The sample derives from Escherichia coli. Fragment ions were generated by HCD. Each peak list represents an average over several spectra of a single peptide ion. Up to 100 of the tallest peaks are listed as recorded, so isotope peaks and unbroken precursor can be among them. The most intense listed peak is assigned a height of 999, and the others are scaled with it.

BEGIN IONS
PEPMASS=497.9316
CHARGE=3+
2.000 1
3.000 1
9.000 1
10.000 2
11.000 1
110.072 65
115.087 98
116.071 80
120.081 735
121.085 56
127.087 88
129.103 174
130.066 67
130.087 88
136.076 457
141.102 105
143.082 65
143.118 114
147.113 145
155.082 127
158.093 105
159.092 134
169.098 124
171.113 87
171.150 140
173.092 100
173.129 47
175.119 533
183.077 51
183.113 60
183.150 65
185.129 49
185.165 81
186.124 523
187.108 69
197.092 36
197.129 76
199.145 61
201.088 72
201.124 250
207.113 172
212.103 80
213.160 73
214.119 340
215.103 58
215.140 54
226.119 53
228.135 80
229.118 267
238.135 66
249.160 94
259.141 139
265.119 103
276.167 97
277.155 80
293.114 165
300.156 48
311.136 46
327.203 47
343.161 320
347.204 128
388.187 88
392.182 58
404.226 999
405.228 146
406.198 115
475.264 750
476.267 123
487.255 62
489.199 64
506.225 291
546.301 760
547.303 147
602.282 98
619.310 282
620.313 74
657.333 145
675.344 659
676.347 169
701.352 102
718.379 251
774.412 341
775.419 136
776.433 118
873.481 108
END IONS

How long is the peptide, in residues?
Its length is 14 residues.

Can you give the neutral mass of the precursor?
In daltons, 1490.773, from (m/z − 1.00728) × 3.

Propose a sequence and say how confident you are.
{"NVEYLVVEAAGATR": "secure, 99%"}

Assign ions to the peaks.
115.087 int AA-CO, 136.076 immonium Y, 143.082 int AA, 155.082 int AT-H2O, 158.093 y1-NH3, 171.150 int VV-CO, 173.092 int AT, 175.119 y1, 183.077 int EA-H2O, 185.165 int LV-CO, 186.124 a2, 197.092 b2-NH3, 199.145 int VV, 201.088 int EA, 201.124 int VE-CO, 213.160 int LV, 214.119 b2, 229.118 int VE, 238.135 y5++, 249.160 int YL-CO, 259.141 y2-NH3, 265.119 int EY-CO, 276.167 y2, 277.155 int YL, 293.114 int EY, 300.156 int VEA, 343.161 b3, 347.204 y3, 388.187 int EYL-H2O, 392.182 int VEY, 404.226 y4, 405.228 y4 13C, 406.198 int EYL, 475.264 y5, 476.267 y5 13C, 489.199 b4-NH3, 506.225 b4, 546.301 y6, 547.303 y6 13C, 602.282 b5-NH3, 619.310 b5, 620.313 b5 13C, 657.333 y7-H2O, 675.344 y7, 676.347 y7 13C, 701.352 b6-NH3, 718.379 b6, 774.412 y8, 775.419 y8 13C, 776.433 y8 13C2, 873.481 y9

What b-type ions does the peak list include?
b2, b3, b4, b5 and b6.

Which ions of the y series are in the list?
y1, y2, y3, y4, y5, y6, y7, y8 and y9.